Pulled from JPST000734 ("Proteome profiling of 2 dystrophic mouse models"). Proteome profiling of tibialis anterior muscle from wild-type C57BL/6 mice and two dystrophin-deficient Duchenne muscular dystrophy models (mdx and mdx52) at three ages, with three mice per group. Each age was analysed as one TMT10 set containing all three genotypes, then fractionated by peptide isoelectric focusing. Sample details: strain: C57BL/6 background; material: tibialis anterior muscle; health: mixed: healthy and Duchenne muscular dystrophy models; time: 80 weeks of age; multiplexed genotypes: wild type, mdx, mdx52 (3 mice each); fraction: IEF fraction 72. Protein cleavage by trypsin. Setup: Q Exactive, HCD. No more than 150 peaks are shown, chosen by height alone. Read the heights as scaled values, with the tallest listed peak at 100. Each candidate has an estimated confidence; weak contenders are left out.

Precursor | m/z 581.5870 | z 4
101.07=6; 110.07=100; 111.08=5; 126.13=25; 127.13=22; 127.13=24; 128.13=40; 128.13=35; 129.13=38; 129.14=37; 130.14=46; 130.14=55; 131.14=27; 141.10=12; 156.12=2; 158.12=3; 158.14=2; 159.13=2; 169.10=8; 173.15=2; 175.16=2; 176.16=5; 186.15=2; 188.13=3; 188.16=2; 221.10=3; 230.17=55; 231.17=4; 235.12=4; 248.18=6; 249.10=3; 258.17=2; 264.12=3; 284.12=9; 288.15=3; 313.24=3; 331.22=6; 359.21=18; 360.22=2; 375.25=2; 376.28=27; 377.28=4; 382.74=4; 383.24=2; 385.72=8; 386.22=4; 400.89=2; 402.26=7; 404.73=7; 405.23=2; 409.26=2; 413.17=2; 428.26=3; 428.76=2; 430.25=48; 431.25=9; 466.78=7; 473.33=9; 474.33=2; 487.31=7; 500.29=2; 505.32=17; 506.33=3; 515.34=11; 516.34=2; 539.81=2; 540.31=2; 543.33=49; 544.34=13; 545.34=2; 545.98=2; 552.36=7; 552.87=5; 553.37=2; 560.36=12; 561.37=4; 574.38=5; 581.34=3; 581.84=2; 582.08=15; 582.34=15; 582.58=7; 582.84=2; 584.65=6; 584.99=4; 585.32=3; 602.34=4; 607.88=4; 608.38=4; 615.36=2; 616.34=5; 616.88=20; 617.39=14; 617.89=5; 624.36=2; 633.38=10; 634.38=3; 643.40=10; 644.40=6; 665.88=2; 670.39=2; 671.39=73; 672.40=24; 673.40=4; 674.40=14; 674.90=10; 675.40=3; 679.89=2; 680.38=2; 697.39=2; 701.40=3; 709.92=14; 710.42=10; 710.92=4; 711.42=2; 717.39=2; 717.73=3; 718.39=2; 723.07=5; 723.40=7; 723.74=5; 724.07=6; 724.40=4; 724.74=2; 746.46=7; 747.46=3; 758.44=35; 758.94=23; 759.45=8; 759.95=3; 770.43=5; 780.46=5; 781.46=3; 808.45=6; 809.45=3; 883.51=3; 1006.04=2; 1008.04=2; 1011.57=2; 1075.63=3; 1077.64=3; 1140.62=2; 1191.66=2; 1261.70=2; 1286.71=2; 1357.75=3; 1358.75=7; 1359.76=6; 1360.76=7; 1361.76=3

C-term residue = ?
Lysine, K.

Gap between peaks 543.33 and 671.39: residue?
The separation is 128.06, consistent with glutamine (Q) at residue mass 128.06.

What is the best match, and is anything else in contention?
(tmt)-EAIQHPADEK(tmt)LQEK(tmt) (confidence 99%)

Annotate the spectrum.
376.28 (y1), 505.32 (y2), 633.38 (y3), 746.46 (y4), 552.36 (y5^2), 616.88 (y6^2), 674.40 (y7^2), 709.92 (y8^2), 758.44 (y9^2), 359.21 (b1), 430.25 (b2), 543.33 (b3), 671.39 (b4), 808.45 (b5), 404.73 (b5^2), 487.31 (y2-18), 615.36 (y3-18), 616.34 (y3-17), 607.88 (y6-18^2), 665.88 (y7-17^2), 701.40 (y8-17^2), 331.22 (a1), 402.26 (a2), 515.34 (a3), 643.40 (a4), 780.46 (a5), 141.10 (int. PA-28), 169.10 (int. PA), 235.12 (int. HP), 284.12 (int. PAD), 413.17 (int. PADE), 602.34 (int. DEK(tmt)), 770.43 (int. PADEK(tmt)), 883.51 (int. PADEK(tmt)L), 101.07 (Imm-Q), 110.07 (Imm-H), 230.17 (tag ion), 126.13 (reporter), 127.13 (reporter), 127.13 (reporter), 128.13 (reporter), 128.13 (reporter), 129.13 (reporter), 129.14 (reporter), 130.14 (reporter), 130.14 (reporter), 131.14 (reporter), 111.08 (Imm-H+i), 231.17 (tag ion+i), 360.22 (b1+i), 377.28 (y1+i), 405.23 (b5^2+i), 431.25 (b2+i), 516.34 (a3+i), 544.34 (b3+i), 545.34 (b3+2i), 552.87 (y5^2+i), 553.37 (y5^2+2i), 608.38 (y6-18^2+i), 617.39 (y6^2+i), 617.89 (y6^2+2i), 634.38 (y3+i), 644.40 (a4+i), 672.40 (b4+i), 673.40 (b4+2i), 674.90 (y7^2+i), 675.40 (y7^2+2i), 710.42 (y8^2+i), 710.92 (y8^2+2i), 711.42 (y8^2+3i), 747.46 (y4+i), 758.94 (y9^2+i), 759.45 (y9^2+2i), 759.95 (y9^2+3i), 781.46 (a5+i), 809.45 (b5+i)

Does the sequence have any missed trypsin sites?
Yes, 1; the enzyme did not cut after K10.

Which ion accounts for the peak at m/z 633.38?
m/z 633.38 corresponds to y3, i.e. the last 3 residues (QEK), charge 1+.